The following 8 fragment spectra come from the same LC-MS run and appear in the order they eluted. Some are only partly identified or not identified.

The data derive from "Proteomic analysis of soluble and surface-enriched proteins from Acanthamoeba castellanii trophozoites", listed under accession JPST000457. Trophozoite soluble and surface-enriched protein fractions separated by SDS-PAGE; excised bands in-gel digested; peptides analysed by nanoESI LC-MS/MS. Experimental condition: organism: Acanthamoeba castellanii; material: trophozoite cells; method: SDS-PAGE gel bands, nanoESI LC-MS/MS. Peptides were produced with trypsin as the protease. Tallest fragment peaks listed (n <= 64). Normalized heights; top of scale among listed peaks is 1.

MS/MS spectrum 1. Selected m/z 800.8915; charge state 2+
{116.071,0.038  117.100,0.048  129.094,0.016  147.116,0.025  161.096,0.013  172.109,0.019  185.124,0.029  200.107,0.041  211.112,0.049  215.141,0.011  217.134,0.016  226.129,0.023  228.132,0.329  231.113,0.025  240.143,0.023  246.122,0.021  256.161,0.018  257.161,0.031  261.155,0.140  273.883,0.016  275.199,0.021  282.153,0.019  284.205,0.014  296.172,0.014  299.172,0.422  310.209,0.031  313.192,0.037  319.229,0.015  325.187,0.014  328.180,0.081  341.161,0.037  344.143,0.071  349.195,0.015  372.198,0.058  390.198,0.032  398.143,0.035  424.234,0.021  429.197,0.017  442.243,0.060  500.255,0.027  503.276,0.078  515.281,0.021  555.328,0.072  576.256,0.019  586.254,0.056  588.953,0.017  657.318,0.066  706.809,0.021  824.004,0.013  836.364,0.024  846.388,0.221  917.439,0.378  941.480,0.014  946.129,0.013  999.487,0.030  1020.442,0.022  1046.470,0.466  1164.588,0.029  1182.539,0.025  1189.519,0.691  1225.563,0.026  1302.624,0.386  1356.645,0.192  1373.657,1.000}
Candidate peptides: {"VQALE(me)EANNDLENK": "90%"}
Calculated monoisotopic mass: 1599.7740 Da
Order taken from the database: V1-Q2, N8-D10, N13-K14
Identified fragments: b2 228.132, y2 261.155, b3 299.172, int E(me)EA 344.143, y3 390.198, y4 503.276, y10-H2O 2+ 586.254, y7 846.388, y8 917.439, y9 1046.470, y10 1189.519, y11 1302.624, y12-NH3 1356.645, y12 1373.657

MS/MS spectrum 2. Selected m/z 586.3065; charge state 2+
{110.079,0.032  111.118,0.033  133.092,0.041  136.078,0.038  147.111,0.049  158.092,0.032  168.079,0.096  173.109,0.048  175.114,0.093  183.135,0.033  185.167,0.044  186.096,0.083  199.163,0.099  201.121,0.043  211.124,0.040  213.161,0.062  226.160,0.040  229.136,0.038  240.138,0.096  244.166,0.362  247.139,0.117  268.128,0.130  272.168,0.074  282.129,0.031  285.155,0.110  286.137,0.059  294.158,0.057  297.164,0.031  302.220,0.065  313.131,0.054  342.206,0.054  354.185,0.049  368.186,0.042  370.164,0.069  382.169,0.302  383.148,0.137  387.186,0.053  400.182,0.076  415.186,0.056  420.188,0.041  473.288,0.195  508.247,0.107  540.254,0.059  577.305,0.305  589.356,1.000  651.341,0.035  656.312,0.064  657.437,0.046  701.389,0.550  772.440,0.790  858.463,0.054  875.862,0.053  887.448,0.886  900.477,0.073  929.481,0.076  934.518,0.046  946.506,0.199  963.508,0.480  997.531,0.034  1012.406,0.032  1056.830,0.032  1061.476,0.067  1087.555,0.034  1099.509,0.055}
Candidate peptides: {"QGVDAD(me)INGLR": "30%", "QGVDADINGLR(me)": "25%"}
Too few site-determining ions to place the modification firmly.
Identified fragments (top candidate): a2 158.092, b2-H2O 168.079, b3-NH3 268.128, b3 285.155, int VDA 286.137, b4-H2O 382.169, b4 400.182, parent-H2O 2+ 577.305, y6 701.389, y7 772.440, y8 887.448

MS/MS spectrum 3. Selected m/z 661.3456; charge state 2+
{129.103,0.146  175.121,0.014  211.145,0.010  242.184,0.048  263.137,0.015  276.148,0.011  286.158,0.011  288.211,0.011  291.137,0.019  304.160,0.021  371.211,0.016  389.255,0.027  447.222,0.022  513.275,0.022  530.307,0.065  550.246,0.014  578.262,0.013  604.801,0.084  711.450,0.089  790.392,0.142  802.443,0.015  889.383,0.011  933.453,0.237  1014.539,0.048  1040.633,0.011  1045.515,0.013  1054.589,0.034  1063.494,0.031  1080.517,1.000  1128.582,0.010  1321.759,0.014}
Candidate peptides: {"IKFE(me)MEQNLR": "90%"}
Calculated monoisotopic mass: 1320.6860 Da
Order taken from the database: M5-E6, Q7-L9
Identified fragments: y1 175.121, b2 242.184, int FE(me) 291.137, b3 389.255, y4-NH3 513.275, y4 530.307, y9 2+ 604.801, y6 790.392, y7 933.453, y8-NH3 1063.494, y8 1080.517

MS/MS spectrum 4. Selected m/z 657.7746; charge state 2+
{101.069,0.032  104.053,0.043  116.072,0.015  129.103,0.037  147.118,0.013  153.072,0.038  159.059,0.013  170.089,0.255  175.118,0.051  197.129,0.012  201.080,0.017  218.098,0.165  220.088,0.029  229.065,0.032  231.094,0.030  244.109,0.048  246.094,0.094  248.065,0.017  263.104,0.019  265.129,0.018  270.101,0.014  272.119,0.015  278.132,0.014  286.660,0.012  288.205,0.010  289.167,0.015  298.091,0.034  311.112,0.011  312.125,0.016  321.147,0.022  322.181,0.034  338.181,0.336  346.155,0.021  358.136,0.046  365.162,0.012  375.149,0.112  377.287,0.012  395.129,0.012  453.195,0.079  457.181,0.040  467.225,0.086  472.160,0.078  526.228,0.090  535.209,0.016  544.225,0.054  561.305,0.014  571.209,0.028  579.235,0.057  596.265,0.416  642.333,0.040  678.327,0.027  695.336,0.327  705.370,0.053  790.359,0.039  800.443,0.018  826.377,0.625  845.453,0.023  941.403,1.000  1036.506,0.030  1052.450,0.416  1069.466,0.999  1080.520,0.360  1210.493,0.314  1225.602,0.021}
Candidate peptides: none found

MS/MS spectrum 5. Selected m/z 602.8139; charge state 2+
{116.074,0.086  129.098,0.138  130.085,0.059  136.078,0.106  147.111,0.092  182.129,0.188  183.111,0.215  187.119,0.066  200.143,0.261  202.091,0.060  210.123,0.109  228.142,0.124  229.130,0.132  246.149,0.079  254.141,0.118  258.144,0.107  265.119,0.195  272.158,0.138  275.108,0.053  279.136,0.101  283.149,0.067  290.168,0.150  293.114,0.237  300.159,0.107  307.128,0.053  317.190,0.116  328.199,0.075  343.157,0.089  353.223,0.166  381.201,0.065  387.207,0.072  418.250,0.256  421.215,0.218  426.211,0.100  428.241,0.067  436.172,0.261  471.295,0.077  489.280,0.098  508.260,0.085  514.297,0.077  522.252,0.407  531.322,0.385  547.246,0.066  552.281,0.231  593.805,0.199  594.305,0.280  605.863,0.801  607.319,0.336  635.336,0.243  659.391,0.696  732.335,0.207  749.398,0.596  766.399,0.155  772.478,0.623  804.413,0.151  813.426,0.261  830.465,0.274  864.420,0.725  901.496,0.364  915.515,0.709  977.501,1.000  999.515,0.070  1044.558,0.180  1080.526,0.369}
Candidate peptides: {"QVLDNLTME(me)K": "90%"}
Calculated monoisotopic mass: 1203.6169 Da
Order taken from the database: Q1-V2
Identified fragments: y1-NH3 130.085, y1 147.111, a2 200.143, b2-H2O 210.123, y2-H2O 272.158, y2 290.168, y3 421.215, y4 522.252, b5-H2O 552.281, parent-H2O 2+ 593.805, parent-NH3 2+ 594.305, y5 635.336, y6 749.398, b7-H2O 766.399, y7 864.420, y8 977.501

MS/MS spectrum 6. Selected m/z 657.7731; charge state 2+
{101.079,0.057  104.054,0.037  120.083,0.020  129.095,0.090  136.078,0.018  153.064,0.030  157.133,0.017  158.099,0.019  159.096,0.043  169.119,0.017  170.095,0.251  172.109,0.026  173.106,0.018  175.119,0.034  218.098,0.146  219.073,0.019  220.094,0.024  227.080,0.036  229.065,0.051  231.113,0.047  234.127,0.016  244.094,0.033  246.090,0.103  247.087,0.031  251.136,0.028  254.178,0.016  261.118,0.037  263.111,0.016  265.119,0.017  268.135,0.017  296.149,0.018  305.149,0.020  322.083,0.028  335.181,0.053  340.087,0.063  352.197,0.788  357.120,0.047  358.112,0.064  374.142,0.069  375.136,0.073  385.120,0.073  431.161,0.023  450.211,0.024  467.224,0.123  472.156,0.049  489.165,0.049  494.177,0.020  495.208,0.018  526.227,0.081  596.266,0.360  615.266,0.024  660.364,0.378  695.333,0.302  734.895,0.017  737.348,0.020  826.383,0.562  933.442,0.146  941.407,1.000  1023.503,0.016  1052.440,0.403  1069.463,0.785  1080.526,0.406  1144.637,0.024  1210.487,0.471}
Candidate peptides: {"NMQDMVEDYR(me)": "80%", "NMQDMVED(me)YR": "5%"}
Too few site-determining ions to place the modification firmly.
Identified fragments (top candidate): immonium M 104.054, immonium Y 136.078, y1-NH3 172.109, a2 218.098, b2-NH3 229.065, int QD 244.094, b2 246.090, y2 352.197, b3-NH3 357.120, y3 467.224, y8-H2O 2+ 526.227, y4 596.266, y5 695.333, y6 826.383, y7 941.407, y8-NH3 1052.440, y8 1069.463

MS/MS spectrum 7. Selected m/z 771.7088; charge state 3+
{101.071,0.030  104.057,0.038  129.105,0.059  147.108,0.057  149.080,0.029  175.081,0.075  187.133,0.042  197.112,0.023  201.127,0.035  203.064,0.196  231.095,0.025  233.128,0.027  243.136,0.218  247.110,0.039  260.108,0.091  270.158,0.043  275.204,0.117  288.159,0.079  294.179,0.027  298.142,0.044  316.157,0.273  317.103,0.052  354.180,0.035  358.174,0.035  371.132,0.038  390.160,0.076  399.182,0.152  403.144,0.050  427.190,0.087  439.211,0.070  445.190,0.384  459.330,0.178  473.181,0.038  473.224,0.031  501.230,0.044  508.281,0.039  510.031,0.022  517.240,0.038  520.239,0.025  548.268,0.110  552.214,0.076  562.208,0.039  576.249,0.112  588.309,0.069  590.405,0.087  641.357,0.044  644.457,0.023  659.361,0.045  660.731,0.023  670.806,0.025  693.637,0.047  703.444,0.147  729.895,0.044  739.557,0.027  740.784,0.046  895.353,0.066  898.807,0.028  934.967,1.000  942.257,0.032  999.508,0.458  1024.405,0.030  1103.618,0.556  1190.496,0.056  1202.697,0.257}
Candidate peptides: {"SDLEMQYETLQE(me)ELMALKK": "20%", "SDLEMQYETLQEE(me)LMALKK": "20%"}
Too few site-determining ions to place the modification firmly.
Identified fragments (top candidate): immonium Q 101.071, b2 203.064, int ET 231.095, y2 275.204, a3 288.159, b3-H2O 298.142, b4-H2O 427.190, b4 445.190, y4 459.330, y11 2+ 659.361, y6 703.444, y15 2+ 934.967, y16 2+ 999.508, y9 1103.618

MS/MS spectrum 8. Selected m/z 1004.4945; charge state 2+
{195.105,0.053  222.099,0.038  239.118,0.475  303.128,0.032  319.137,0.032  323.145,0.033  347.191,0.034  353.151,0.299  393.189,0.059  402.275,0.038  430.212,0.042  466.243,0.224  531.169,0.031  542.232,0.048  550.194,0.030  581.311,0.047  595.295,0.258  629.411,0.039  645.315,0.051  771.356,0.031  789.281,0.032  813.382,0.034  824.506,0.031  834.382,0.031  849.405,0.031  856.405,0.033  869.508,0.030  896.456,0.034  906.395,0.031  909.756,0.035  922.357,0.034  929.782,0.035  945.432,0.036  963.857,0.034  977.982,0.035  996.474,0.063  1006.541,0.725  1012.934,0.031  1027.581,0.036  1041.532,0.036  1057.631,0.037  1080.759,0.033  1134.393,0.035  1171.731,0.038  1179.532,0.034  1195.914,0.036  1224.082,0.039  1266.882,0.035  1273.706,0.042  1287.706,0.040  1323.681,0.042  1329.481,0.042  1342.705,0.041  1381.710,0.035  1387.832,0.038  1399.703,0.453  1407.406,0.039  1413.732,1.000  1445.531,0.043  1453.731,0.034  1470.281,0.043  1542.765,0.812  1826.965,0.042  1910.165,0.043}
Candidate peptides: no reliable match